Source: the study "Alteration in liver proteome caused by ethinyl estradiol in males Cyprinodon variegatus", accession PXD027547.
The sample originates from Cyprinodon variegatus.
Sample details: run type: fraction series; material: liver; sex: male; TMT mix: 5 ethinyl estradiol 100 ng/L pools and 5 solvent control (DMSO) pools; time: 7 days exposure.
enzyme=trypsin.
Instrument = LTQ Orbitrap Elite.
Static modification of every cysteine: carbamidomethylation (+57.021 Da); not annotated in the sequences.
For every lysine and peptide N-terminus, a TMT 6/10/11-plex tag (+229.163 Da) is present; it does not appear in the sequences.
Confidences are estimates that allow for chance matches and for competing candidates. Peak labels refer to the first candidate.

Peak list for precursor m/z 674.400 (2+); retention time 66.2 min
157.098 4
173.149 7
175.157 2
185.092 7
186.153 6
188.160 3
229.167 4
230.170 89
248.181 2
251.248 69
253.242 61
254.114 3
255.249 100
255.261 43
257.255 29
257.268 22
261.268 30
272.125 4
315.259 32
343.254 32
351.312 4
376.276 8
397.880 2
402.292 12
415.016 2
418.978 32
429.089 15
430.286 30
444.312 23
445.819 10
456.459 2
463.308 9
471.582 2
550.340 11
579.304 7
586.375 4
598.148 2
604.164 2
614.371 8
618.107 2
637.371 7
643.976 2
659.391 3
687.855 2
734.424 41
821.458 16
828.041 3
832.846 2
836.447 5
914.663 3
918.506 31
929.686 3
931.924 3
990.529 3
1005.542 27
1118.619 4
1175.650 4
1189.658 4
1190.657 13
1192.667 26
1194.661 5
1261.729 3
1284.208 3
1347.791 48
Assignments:
376.276,y1 +K
463.308,y2 +S
550.340,y3 +S
637.371,y4 +S
734.424,y5 +P
821.458,y6 +S
918.506,y7 +P
1005.542,y8 +S
343.254,b1 +L
430.286,b2 +S
614.371,b4 +PS
315.259,a1
402.292,a2
586.375,a4
1347.791,precursor
254.114,internal-SPS-H2O
272.125,internal-SPS
230.170,whole tag
Candidate: LSPSPSSSK - 99%
Chemical formula: C53[13C]8H104N12[15N]2O19 | Calculated monoisotopic mass: 1346.7811 Da | Matched intensity: 41% | Precursor neutral mass: 1346.785 Da